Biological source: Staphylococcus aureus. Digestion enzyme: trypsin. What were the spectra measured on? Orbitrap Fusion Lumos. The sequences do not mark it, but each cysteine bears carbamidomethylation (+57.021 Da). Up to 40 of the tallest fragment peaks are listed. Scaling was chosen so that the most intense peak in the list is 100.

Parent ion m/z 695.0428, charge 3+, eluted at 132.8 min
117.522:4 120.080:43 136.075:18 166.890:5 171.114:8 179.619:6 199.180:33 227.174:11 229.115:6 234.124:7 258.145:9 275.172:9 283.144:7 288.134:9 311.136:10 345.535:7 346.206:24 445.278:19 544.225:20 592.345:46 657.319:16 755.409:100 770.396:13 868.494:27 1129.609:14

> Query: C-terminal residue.
It is lysine (K).

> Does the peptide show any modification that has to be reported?
Nope.

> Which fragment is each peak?
y2 +QK	275.172
y3 +A	346.206
y4 +V	445.278
y5 +F	592.345
y6 +Y	755.409
y7 +L	868.494
y9 +NF	1129.609
b2 +LL	227.174
b7	770.396
y2-NH3	258.145
a2	199.180
int VA	171.114
int PTTED	544.225
Imm-F	120.080
Imm-Y	136.075

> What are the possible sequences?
{"LLPTTEDLANFLYFVAQK": 0.99}

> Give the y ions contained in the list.
y2, y3, y4, y5, y6, y7 and y9.

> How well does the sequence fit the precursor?
Calculated m/z: 695.0419; error: +1.4 ppm.